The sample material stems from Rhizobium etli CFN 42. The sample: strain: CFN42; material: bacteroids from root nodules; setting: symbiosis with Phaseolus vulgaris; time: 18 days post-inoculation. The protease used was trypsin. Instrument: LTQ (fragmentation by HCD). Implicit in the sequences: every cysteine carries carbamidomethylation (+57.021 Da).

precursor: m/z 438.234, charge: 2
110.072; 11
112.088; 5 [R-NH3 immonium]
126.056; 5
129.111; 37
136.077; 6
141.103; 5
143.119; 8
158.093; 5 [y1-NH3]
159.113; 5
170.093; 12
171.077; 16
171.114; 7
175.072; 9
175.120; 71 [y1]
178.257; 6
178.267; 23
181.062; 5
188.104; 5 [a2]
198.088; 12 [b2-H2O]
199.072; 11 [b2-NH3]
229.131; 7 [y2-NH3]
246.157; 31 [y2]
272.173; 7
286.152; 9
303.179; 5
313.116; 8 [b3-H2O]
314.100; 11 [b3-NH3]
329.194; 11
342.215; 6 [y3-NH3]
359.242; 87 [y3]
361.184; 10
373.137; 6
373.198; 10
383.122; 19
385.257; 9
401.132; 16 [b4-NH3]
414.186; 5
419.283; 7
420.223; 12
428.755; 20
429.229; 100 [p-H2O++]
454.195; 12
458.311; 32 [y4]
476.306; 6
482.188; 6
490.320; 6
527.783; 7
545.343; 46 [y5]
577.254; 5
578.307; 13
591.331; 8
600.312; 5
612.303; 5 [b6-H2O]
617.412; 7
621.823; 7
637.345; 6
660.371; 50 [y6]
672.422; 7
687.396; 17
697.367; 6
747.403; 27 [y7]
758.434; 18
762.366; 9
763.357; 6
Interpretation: QSDSVLAR
Confidence in the match: near certain, 99%
Could also be: -
Chemical formula: C35H62N12O14
Explained intensity: 55%
Order not shown by the fragments: none